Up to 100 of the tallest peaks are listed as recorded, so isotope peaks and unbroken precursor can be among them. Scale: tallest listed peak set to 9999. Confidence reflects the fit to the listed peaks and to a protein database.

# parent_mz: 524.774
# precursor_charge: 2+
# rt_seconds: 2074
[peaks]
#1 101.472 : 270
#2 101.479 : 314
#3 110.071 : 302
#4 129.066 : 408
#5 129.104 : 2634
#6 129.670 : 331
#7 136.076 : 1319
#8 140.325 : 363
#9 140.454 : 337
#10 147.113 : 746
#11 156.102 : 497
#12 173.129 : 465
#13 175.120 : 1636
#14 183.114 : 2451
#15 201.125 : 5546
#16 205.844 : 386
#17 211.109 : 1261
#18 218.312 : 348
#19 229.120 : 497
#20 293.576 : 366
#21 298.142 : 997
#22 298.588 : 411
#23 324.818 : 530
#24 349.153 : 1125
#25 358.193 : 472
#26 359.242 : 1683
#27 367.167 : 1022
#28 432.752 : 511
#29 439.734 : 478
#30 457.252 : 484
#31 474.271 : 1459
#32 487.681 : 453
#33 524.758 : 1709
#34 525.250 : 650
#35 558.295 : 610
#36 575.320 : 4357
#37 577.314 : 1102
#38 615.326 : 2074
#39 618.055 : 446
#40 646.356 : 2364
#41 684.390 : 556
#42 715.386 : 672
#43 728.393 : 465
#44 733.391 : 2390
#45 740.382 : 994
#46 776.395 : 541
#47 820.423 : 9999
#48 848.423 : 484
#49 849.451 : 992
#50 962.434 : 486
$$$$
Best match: EVSSATN[Deamidated]ALR
How sure: 98%
Modified residues: deamidation on N7
Elemental formula: C42H73N13O18
Explained intensity: 56%
Cleavages seen: 7 of 9
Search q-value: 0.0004
Neutral mass: 1047.533 Da
Peak identities: y1 at 175.12; a2 at 201.13; b2-H2O at 211.11; b2 at 229.12; b3-H2O at 298.14; y7-H2O++ at 358.19; y3 at 359.24; y4 at 474.27; y5-NH3 at 558.30; y5 at 575.32; y6 at 646.36; y7-H2O at 715.39; y7 at 733.39; y8 at 820.42

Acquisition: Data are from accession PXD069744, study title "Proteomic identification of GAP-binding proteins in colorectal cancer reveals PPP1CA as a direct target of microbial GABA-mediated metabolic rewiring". Species: Homo sapiens. Sample conditions: strain: RKO; material: cell lysate; health: colorectal cancer; treatment: glyceraldehyde 3-phosphate. Proteins were cut into peptides with trypsin. These are HCD spectra acquired on Orbitrap Fusion Lumos.